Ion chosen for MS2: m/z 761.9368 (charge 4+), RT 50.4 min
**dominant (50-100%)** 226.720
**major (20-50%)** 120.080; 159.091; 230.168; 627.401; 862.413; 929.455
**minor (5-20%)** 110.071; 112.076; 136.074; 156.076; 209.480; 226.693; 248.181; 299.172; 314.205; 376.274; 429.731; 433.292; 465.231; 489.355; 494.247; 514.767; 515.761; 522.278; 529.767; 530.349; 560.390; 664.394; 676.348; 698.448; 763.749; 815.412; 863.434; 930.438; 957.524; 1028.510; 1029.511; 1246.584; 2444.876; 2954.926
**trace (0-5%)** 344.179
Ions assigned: {"y1 +K(+229.16)": 376.274, "y2 +G": 433.292, "y3 +P": 530.349, "y4 +P": 627.401, "y4 2+": 314.205, "y5 +A": 698.448, "b6": 815.412, "b7 +N": 929.455, "b8 +V": 1028.510, "int. NLA": 299.172, "intact tag": 230.168, "b8 isotope": 1029.511}
Peptide call: (+229.16)-GVDADQNVVLISVPSVLSPNLAPPGK(+229.16)
Certainty: 90%
Chemical formula: C131[13C]8H232N32[15N]2O41 | Mass error: -4.7 ppm | Bonds covered: 8 of 25 | Neutral mass: 3043.718 Da | Order not fixed by the main ion series: G1-Q6, V9-L21

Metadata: Source organism: Arabidopsis thaliana. Whole 9-day-old seedlings treated 12 h with 5 µg/mL tunicamycin or untreated; urea lysis, TCA precipitation, trypsin digestion, TMT labelling, high-pH reverse-phase fractionation, nanoLC-MS/MS on Q Exactive Plus. Sample details: material: whole seedlings. For digestion, trypsin was used. Fragmentation was carried out by HCD.